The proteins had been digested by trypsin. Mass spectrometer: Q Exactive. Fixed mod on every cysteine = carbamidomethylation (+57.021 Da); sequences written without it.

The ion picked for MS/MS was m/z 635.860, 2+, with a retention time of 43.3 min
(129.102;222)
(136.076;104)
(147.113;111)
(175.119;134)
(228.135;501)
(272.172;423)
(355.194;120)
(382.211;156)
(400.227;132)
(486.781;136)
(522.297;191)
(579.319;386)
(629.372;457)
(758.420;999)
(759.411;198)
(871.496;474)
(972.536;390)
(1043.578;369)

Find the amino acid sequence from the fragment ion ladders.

Neutral precursor mass: 1269.705 Da, from m/z 635.860 at charge 2+.

y ions read from the C-terminal end; the starting point is water plus a proton (19.018):
y1 175.119: +156.101 = R
y2 272.172: +97.053 = P
y? 629.372: +357.200 = a gap, not read here
y? 758.420: +129.048 = E
y? 972.536: +214.116 = possibly L/I + T
y? 1043.578: +71.042 = A
From the last y ion up to MH+: 227.13 = possibly A + R, or L/I + N, or Q + V

b-ion ladder, read starting at the N-terminus, from a single proton (1.007):
b2 228.135: +227.128 = possibly A + R, or L/I + N, or Q + V
b4 400.227: +172.092 = possibly A + T
b? 871.496: +471.269 = a gap, not read here
Step from the last b ion to MH+ less water: 381.21 = a gap, not read here

The complement of y 972.536 lies 101.04 from b 400.227: T
The complement of y 758.420 lies 113.07 from b 400.227: L/I
The complement of y 629.372 lies 229.15 from b 871.496: possibly K + T
The complement of y 272.172 lies 128.05 from b 871.496: Q

Combined: <227.128>ATLE<229.15>QPR. These steps give only the mass of each gap. Each L may be isoleucine.

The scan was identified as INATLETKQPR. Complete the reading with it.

The gap of 227.128 is IN, calculated 227.127.
The gap of 229.15 is TK, calculated 229.143.
Its calculated mass is 1269.704 Da, and the precursor gives 1269.705.

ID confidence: 0.99
Fragment annotation: 175.119 y(1); 228.135 b(2); 272.172 y(2); 382.211 b(4)-H2O; 400.227 b(4); 486.781 y(8)^2+; 522.297 y(9)^2+; 579.319 y(10)^2+; 629.372 y(5); 758.420 y(6); 871.496 b(8); 972.536 y(8); 1043.578 y(9)